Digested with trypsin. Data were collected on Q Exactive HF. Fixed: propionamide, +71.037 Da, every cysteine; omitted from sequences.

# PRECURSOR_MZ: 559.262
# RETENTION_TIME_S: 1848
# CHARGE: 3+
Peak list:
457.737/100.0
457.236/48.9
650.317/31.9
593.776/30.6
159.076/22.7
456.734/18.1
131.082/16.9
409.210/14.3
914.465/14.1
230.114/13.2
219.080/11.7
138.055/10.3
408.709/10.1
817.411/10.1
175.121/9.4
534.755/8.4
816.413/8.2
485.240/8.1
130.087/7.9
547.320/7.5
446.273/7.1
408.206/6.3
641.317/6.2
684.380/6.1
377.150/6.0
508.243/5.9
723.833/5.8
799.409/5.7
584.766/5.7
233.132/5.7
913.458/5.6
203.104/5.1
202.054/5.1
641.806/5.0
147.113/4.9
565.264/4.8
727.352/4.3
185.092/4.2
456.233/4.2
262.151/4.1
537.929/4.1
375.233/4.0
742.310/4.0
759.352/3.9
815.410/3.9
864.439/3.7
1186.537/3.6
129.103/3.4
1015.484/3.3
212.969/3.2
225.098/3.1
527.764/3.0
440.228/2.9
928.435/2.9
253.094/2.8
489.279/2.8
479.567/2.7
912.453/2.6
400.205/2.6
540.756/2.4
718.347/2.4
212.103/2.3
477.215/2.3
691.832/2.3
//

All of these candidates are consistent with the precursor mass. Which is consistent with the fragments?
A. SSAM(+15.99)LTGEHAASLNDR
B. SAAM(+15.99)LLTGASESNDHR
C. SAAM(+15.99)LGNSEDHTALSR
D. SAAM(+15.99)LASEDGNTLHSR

Candidate C. Matched b and y ions by option: 1 for A, 9 for B, 20 for C and 10 for D.

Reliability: secure
Assigned peaks: y12(2+) (650.32), y11(2+) (593.78), b2 (159.08), a2 (131.08), b3 (230.11), y1 (175.12), y5 (547.32), y4 (446.27), y12-H2O(2+) (641.32), y6 (684.38), b4 (377.15), y9(2+) (508.24), y13(2+) (723.83), y7 (799.41), y11-H2O(2+) (584.77), y12-NH3(2+) (641.81), y10(2+) (565.26), y14-CH4SO(2+) (727.35), y2 (262.15), parent-CH4SO(3+) (537.93), y3 (375.23), y14(2+) (759.35), y11 (1186.54), y9 (1015.48), y8 (928.44), y7(2+) (400.21), b3-H2O (212.10), y13-CH4SO(2+) (691.83)